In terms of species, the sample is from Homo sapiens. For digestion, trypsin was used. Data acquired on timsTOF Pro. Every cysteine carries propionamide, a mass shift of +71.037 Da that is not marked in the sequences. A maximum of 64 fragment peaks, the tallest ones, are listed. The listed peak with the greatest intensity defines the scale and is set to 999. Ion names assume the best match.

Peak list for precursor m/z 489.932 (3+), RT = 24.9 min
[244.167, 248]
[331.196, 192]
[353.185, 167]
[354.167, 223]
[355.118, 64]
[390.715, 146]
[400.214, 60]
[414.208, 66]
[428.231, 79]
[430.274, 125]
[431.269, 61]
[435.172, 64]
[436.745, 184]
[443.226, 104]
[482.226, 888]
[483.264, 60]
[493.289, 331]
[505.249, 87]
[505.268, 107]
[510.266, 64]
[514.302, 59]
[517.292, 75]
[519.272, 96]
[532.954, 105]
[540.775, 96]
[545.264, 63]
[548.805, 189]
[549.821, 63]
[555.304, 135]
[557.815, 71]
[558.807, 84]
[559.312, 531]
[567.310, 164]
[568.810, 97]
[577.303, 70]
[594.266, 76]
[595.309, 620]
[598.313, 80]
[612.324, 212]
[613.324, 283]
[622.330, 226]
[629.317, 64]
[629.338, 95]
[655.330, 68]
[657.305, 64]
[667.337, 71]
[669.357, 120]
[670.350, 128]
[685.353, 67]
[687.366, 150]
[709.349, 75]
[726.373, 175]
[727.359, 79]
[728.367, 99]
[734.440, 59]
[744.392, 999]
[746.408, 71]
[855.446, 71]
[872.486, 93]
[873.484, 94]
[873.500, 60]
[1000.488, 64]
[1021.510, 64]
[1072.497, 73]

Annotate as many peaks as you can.
y2 (244.17), y3 (331.20), b3 (354.17), y8-NH3++ (428.23), y4 (430.27), y8++ (436.75), int(KGQE) (443.23), y9++ (493.29), y10-H2O++ (548.81), y10++ (557.82), y5 (559.31), y11-H2O++ (613.32), y11++ (622.33), y6-H2O (669.36), y6-NH3 (670.35), y6 (687.37), y7-H2O (726.37), y7-NH3 (727.36), y7 (744.39), y8-NH3 (855.45), y8 (872.49), y8 isotope (873.48)

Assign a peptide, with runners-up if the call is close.
(pyro)-QIEELKGQEVSPK, 99%

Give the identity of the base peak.
m/z 744.392: y7, the last 7 residues (GQEVSPK), charge 1+.

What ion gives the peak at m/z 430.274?
The ion observed at m/z 430.274 is y4. It represents the last 4 residues (VSPK), charge 1+.

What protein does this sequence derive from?
Ubiquitin carboxyl-terminal hydrolase isozyme L1 (UCHL1, P09936), residues 66 to 78.